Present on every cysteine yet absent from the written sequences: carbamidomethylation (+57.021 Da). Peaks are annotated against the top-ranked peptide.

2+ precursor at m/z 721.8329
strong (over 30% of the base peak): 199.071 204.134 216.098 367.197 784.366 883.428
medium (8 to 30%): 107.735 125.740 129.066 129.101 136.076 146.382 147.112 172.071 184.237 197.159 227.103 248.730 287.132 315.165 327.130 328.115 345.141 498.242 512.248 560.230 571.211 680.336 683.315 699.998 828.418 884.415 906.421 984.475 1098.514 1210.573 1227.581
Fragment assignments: 147.112 = y1 | 204.134 = y2 | 367.197 = y3 | 498.242 = y4 | 683.315 = y6 | 784.366 = y7 | 883.428 = y8 | 984.475 = y9 | 1098.514 = y10 | 1227.581 = y11 | 216.098 = b2 | 345.141 = b3 | 560.230 = b5 | 129.101 = y1-18 | 199.071 = b2-17 | 327.130 = b3-18 | 328.115 = b3-17 | 287.132 = int TNA | 315.165 = int NTV | 136.076 = Y immonium
What it could be:
1. TNENTVTNAMYGK (prob. 99%)
Modifications: none
Molecular formula: C59H95N17O23S
Calculated mass: 1441.6507 Da
Error: +0.3 ppm
Explained intensity: 71%
Backbone bonds with an ion: 10 of 12
Protein's organism: Aspergillus brasiliensis

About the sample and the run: The origin of the sample is Aspergillus brasiliensis CBS 101740. Cleavage enzyme: trypsin. Note that the instrument was Q Exactive HF.